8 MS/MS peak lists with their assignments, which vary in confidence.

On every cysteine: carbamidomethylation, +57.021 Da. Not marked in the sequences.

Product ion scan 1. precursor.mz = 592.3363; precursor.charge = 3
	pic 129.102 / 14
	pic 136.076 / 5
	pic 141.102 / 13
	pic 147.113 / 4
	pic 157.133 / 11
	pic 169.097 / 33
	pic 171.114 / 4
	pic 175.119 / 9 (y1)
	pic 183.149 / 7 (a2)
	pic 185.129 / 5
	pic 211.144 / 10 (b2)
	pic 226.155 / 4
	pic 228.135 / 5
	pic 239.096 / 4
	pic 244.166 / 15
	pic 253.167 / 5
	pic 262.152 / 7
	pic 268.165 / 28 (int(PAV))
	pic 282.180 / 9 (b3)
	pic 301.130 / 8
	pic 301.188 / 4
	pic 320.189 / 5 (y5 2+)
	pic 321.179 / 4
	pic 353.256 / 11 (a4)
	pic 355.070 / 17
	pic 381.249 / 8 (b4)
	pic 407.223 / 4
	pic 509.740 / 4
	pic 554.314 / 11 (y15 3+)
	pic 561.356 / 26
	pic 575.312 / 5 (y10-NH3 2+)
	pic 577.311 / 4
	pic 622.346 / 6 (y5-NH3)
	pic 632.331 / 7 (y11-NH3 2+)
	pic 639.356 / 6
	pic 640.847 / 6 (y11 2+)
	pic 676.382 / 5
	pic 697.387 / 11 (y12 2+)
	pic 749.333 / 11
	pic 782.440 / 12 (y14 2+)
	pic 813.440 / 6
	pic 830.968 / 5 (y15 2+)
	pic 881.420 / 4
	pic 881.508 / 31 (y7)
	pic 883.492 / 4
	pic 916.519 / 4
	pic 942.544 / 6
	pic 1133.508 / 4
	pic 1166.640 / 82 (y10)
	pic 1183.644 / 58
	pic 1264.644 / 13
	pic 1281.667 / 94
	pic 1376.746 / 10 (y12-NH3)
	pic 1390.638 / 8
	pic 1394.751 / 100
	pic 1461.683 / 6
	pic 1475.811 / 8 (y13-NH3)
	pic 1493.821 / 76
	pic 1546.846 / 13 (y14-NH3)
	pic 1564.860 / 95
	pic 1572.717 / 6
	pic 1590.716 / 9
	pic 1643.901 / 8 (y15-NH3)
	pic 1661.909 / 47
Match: IPAVINGLDNKPPNRR via the M+1 peak (prob. 0.75) or IPAVIN[+0.9840]GLDNKPPNRR (prob. 0.15)
A deamidated peptide is hard to tell from a heavier isotope of the unmodified one.
Protein: AMP-dependent synthetase/ligase domain-containing protein (SMACR_01764, A0A8S9A0U6)

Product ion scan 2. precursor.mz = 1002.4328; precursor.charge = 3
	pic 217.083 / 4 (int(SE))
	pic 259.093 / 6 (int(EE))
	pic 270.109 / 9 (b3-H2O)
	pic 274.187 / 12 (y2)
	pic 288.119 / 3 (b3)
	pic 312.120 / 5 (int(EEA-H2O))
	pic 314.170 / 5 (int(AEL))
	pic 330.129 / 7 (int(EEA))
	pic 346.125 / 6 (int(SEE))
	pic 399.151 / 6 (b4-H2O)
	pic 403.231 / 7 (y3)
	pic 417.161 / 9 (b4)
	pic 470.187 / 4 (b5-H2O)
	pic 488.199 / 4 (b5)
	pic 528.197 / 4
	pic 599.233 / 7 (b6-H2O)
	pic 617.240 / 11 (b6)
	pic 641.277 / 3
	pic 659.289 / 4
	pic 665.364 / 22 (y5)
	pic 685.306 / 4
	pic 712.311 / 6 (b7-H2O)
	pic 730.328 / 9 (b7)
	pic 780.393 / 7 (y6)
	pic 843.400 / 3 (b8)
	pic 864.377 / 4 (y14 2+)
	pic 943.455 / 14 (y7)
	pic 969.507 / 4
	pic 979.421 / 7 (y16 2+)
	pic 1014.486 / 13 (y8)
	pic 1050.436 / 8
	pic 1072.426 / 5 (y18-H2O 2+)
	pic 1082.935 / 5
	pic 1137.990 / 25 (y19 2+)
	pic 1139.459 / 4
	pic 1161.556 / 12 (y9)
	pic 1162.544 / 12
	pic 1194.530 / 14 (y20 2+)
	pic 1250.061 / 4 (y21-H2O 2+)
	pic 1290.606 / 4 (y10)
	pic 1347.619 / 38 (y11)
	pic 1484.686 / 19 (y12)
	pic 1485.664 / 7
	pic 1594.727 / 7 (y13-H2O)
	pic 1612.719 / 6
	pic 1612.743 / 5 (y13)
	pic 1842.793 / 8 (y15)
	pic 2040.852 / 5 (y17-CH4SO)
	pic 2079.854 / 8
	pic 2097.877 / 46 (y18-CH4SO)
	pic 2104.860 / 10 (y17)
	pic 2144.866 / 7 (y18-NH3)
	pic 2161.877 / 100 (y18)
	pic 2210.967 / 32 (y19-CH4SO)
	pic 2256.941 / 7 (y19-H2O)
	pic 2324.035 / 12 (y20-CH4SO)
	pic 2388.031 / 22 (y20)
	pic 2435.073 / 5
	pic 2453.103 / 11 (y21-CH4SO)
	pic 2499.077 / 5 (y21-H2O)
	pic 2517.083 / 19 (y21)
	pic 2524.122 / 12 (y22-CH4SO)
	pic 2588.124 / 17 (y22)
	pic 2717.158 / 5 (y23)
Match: ASEEAELLGM[+15.9949]DDDQHGEFAYDYVEVR via the M+1 peak (prob. 0.99)
Modified residues: oxidation on M10
Elemental formula: C128H186N32O50S
Calculated mass: 3003.2716 Da
Intensity explained: 90%
Protein: Ammonium transporter (SMACR_02976, A0A8S8ZUT0)

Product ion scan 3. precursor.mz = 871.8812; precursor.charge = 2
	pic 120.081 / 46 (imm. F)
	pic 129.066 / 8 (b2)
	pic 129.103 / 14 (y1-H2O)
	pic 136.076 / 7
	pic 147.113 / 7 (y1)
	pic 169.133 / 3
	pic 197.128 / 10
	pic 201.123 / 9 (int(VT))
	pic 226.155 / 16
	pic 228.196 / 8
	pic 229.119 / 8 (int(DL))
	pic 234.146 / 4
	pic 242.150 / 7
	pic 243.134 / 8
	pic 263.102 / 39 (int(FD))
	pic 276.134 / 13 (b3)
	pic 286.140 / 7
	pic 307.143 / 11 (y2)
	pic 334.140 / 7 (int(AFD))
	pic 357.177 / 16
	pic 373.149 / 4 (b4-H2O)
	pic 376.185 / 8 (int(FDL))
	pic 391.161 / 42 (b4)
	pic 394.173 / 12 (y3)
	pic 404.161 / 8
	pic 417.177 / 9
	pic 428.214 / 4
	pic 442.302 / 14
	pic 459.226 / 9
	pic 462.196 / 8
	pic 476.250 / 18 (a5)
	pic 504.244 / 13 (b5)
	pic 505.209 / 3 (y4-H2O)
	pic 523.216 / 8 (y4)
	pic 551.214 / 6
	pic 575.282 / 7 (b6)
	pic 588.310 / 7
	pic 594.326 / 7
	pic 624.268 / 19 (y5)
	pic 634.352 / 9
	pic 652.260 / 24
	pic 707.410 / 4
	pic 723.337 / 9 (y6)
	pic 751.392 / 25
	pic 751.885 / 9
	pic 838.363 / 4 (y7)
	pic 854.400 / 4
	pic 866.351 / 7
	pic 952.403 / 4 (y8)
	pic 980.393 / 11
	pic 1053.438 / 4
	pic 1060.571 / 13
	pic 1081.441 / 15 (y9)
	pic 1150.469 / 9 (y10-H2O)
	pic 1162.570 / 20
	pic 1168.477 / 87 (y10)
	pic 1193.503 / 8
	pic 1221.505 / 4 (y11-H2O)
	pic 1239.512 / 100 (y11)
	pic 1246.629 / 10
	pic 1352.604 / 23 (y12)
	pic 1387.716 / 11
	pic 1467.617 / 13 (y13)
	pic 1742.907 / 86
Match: GAFDLAST[+27.9949]NDVTESCK (prob. 0.65) or GAFDLAS[+27.9949]TNDVTESCK (prob. 0.15) or GAFDLASTNDVT[+27.9949]ESCK (prob. 0.05) or none of these (prob. 0.15)
Too few site-determining ions to place the modification firmly.
Protein: Uncharacterized protein (SMACR_05542, A0A8S9A1P9)

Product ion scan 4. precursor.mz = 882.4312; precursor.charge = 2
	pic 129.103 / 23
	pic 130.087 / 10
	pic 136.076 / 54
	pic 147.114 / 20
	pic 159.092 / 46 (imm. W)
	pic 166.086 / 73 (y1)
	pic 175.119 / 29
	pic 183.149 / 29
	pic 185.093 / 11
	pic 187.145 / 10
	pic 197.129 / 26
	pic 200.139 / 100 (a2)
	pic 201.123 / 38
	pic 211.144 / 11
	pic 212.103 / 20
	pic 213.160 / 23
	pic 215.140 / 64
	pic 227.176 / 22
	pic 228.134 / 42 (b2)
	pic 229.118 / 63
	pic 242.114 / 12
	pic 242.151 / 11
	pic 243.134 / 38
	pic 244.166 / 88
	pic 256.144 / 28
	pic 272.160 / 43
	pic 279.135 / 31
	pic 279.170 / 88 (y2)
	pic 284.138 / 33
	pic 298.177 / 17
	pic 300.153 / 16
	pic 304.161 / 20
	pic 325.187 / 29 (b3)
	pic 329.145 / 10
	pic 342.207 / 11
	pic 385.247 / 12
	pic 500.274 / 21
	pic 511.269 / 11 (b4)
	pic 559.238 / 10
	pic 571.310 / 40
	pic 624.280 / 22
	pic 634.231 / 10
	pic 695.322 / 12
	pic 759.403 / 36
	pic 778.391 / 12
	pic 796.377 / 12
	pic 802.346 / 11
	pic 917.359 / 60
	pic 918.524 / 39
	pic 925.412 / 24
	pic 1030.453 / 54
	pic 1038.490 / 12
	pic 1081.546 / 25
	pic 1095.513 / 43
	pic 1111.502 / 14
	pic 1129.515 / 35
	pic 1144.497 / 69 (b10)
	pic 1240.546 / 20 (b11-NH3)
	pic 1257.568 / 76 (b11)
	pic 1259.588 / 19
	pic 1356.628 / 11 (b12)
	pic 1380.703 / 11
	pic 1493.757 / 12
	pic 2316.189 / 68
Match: NLPWSTSNEDLVELF (prob. 0.99)
Modified residues: none
Elemental formula: C80H118N18O27
Calculated mass: 1762.8414 Da
Intensity explained: 28%
Protein: RRM domain-containing protein (SMACR_08294, A0A8S8ZQ09)

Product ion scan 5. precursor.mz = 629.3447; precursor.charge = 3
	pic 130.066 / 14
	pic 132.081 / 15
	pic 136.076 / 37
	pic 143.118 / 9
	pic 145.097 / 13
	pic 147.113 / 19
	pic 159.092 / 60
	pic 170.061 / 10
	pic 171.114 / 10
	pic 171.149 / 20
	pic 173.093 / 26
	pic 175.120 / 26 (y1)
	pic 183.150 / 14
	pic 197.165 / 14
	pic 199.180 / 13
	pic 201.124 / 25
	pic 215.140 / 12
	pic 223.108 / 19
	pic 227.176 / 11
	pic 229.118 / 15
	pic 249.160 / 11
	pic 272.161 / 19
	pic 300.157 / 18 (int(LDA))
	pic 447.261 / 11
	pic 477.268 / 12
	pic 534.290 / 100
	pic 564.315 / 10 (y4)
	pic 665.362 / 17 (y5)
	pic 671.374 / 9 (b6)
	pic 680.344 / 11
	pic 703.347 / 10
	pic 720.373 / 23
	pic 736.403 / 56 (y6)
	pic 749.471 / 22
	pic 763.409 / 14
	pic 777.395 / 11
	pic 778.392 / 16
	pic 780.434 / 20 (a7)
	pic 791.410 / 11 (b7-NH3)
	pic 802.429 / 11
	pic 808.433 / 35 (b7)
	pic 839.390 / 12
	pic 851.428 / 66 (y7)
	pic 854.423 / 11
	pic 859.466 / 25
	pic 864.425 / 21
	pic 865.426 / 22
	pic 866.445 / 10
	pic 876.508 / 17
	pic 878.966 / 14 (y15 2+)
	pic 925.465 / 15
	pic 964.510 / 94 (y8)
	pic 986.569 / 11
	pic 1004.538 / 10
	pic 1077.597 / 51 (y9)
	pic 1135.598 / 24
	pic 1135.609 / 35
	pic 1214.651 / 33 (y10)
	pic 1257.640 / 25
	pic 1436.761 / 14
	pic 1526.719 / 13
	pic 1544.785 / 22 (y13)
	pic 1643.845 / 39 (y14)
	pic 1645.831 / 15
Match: KIVDNTHLLDATEIFR via the M+1 peak (prob. 0.99)
Modified residues: none
Elemental formula: C84H137N23O26
Calculated mass: 1884.0105 Da
Intensity explained: 37%
Protein: ER-derived vesicles protein ERV14 (SMACR_05866, A0A8S8ZGT3)

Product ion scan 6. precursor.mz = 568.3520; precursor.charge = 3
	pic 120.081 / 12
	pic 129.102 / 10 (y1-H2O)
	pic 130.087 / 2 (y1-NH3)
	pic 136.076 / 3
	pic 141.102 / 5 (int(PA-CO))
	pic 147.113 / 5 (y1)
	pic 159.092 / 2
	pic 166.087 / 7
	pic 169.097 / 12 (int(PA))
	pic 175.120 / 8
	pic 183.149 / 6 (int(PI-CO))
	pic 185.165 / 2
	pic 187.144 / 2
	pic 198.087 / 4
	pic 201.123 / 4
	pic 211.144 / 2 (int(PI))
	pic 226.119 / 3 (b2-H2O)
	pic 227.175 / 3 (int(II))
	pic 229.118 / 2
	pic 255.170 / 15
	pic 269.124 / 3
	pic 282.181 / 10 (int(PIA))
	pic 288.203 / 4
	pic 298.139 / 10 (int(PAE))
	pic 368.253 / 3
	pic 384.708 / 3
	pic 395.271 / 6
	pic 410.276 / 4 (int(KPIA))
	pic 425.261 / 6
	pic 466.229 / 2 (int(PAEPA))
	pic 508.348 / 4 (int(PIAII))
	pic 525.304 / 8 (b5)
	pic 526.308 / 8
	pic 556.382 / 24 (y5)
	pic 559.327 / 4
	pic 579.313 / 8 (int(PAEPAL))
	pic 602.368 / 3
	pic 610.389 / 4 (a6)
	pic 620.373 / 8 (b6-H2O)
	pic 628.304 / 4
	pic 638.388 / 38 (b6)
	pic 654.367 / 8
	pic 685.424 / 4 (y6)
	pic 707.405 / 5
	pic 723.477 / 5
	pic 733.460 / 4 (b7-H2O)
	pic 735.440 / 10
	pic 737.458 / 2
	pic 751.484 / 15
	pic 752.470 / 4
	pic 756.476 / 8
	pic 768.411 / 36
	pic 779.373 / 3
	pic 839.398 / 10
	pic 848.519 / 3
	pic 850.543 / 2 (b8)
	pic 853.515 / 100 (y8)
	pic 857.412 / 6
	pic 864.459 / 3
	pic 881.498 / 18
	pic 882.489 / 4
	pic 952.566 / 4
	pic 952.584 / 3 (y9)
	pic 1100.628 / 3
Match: [+27.9949]-SKPIAIIVPAEPALKK (prob. 0.85) or S[+27.9949]KPIAIIVPAEPALKK (prob. 0.05)
Too few site-determining ions to place the modification firmly.
Modified residues: formylation on the N-terminus
Elemental formula: C80H139N19O21
Calculated mass: 1702.0393 Da
Intensity explained: 53%
Protein: AMP-dependent synthetase/ligase domain-containing protein (SMACR_01764, A0A8S9A0U6)

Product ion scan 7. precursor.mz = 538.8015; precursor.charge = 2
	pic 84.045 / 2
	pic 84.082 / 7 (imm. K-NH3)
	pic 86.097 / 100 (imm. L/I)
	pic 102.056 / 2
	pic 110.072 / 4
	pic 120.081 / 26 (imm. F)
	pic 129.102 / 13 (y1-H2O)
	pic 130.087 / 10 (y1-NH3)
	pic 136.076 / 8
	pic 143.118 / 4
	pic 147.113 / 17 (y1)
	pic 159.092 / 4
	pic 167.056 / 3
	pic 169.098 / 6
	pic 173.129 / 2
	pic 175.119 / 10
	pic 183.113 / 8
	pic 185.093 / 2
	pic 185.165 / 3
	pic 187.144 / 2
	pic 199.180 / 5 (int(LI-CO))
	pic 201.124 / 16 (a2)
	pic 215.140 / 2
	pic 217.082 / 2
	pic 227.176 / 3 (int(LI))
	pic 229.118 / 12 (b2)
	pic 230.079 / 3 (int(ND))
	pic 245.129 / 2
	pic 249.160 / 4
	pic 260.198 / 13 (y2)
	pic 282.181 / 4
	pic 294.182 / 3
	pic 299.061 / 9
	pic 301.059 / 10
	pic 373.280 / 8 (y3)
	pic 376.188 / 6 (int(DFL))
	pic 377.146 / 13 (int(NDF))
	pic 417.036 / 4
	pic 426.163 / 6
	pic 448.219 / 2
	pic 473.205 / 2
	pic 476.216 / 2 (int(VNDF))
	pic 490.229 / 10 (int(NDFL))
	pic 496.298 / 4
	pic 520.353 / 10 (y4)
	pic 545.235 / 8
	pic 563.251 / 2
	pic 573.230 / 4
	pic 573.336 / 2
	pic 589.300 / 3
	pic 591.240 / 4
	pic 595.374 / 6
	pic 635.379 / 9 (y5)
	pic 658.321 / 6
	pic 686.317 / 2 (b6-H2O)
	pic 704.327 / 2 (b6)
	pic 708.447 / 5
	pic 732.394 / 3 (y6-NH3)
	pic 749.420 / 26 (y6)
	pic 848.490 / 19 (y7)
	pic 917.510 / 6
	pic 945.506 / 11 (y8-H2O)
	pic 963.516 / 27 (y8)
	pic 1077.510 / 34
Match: LS[+27.9949]VNDFLIK (prob. 0.85) or none of these (prob. 0.15)
Modified residues: formylation on S2
Elemental formula: C50H81N11O15
Calculated mass: 1075.5914 Da
Intensity explained: 66%
Protein: Acetyltransferase component of pyruvate dehydrogenase complex (SMACR_09047, A0A8S8ZK53)

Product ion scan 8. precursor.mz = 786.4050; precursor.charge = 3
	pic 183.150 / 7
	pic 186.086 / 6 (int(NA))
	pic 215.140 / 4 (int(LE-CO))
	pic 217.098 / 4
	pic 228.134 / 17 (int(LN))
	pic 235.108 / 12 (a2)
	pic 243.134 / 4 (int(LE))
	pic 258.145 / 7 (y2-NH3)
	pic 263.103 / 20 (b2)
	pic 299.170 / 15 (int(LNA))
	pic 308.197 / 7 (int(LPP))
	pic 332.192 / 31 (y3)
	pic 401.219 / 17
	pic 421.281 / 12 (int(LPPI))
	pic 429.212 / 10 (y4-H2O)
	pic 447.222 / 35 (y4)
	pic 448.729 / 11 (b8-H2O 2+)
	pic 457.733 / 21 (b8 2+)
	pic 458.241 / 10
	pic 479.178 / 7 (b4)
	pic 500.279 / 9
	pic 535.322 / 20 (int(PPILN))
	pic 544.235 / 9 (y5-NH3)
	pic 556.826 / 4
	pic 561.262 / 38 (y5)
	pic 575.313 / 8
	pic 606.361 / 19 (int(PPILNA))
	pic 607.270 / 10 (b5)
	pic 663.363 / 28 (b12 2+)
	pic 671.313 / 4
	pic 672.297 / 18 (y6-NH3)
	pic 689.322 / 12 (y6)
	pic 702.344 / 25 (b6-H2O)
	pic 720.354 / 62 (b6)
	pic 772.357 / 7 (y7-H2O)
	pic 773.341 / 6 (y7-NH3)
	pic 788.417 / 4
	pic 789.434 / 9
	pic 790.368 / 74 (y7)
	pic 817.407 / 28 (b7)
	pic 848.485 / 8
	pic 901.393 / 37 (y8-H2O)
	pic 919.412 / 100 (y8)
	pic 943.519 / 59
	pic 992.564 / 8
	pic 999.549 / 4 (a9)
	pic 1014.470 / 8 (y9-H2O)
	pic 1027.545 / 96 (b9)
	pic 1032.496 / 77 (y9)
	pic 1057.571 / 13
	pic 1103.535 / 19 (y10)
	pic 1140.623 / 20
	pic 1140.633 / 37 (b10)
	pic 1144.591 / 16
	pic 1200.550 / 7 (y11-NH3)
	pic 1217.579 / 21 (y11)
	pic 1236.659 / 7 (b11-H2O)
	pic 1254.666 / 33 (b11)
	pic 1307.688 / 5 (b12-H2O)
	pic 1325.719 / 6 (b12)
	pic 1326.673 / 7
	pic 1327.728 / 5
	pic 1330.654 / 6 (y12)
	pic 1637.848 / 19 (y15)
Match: FDTDKLPPILNALETQNN[+0.9840]GQK (prob. 0.98)
Modified residues: deamidation on N18
Elemental formula: C103H165N27O36
Calculated mass: 2356.1911 Da
Intensity explained: 83%
Protein: ATP synthase subunit beta (SMACR_04164, A0A8S8ZKG8)

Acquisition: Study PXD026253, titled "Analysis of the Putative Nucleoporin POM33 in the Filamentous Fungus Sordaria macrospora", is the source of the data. Derived from Sordaria macrospora. Proteolysis was carried out with trypsin. Which instrument? Q Exactive HF. Peaks come from MaxQuant's processed lists, in which most multiply charged fragments are given as 1+.